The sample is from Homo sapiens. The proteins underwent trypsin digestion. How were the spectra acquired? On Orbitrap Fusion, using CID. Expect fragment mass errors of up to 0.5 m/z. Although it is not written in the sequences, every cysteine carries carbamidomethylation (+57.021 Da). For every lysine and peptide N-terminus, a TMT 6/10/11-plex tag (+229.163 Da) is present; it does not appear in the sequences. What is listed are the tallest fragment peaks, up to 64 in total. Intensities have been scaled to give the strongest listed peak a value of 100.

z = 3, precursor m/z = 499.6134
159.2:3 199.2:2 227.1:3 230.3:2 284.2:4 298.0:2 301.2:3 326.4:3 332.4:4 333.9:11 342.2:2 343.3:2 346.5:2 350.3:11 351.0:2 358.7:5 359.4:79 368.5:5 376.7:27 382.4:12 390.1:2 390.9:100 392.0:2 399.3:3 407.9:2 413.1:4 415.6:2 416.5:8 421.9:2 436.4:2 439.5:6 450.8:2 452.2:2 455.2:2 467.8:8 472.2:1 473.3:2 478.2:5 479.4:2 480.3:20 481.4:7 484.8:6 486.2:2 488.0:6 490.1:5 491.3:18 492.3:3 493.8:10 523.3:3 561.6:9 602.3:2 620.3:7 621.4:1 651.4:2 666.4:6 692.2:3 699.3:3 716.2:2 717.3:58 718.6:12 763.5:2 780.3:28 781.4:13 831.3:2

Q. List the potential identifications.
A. LHWNPEDK
Probability: 0.99

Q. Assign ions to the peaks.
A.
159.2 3 immonium W
199.2 2 unknown
227.1 3 unknown
230.3 2 unknown
284.2 4 unknown
298.0 2 unknown
301.2 3 unknown
326.4 3 unknown
332.4 4 unknown
333.9 11 b3++
342.2 2 unknown
343.3 2 unknown
346.5 2 unknown
350.3 11 y4-H2O++
351.0 2 unknown
358.7 5 unknown
359.4 79 y4++
368.5 5 unknown
376.7 27 unknown
382.4 12 unknown
390.1 2 unknown
390.9 100 b4++
392.0 2 unknown
399.3 3 unknown
407.9 2 unknown
413.1 4 unknown
415.6 2 unknown
416.5 8 y5++
421.9 2 unknown
436.4 2 unknown
439.5 6 b5++
450.8 2 unknown
452.2 2 a2+
455.2 2 unknown
467.8 8 unknown
472.2 1 unknown
473.3 2 y2-H2O+
478.2 5 unknown
479.4 2 unknown
480.3 20 b2+
481.4 7 b2+ M+1
484.8 6 unknown
486.2 2 unknown
488.0 6 unknown
490.1 5 unknown
491.3 18 y2+
492.3 3 y2+ M+1
493.8 10 p-H2O+++
523.3 3 unknown
561.6 9 b7++
602.3 2 unknown
620.3 7 y3+
621.4 1 y3+ M+1
651.4 2 unknown
666.4 6 b3+
692.2 3 unknown
699.3 3 unknown
716.2 2 unknown
717.3 58 y4+
718.6 12 unknown
763.5 2 unknown
780.3 28 b4+
781.4 13 b4+ M+1
831.3 2 unknown

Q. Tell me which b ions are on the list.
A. b2, b3, b4, b5 and b7.

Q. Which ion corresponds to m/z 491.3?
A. Peak at m/z 491.3, assigned y2+: the last 2 residues (DK), charge 1+.